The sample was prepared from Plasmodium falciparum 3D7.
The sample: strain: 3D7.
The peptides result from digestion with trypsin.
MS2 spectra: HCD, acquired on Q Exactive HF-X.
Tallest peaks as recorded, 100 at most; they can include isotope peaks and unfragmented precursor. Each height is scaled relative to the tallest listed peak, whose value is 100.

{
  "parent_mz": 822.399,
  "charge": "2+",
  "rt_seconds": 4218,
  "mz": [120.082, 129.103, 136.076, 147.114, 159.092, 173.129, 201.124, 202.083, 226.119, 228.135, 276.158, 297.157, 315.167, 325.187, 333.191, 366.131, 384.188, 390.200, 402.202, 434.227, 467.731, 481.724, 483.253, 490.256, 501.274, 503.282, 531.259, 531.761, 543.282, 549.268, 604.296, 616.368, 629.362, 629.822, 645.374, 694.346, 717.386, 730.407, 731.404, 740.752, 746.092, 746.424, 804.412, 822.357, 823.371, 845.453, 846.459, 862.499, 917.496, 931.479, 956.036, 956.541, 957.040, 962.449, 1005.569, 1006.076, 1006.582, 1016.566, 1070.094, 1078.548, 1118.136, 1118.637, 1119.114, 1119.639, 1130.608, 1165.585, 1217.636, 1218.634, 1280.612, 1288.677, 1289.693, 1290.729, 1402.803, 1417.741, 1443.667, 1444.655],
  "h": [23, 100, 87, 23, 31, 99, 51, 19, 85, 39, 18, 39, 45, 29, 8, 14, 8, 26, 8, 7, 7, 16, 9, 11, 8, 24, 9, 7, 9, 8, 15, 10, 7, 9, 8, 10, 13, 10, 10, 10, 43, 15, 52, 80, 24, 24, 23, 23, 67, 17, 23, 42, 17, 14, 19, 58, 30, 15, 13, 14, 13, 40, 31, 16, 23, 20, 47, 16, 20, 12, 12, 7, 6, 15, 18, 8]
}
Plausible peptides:
1. SIYDSFNSNILNEK, high, 99%
Theoretical neutral mass: 1642.7839 Da | Backbone bonds with an ion: 11 of 13 | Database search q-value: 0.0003 | Precursor neutral mass: 1642.783 Da | Order not shown by the fragments: S1-I2, N7-S8
Ion assignments: 120.082 imm. F | 129.103 y1-H2O | 136.076 imm. Y | 147.114 y1 | 173.129 a2 | 201.124 b2 | 276.158 y2 | 366.131 internal YDS | 390.200 y3 | 503.282 y4 | 531.259 y9-NH3^2+ | 531.761 y9-NH3^2+ isotope | 616.368 y5 | 730.407 y6 | 931.479 y8 | 1078.548 y9 | 1165.585 y10 | 1280.612 y11 | 1443.667 y12
Probable second peptide in the scan: INSLSNVLSLNDVEK [z=2] - 228.135 b2 | 315.167 b3 | 604.296 y5 | 804.412 y7 | 917.496 y8 | 1016.566 y9 | 1130.608 y10 | 1217.636 y11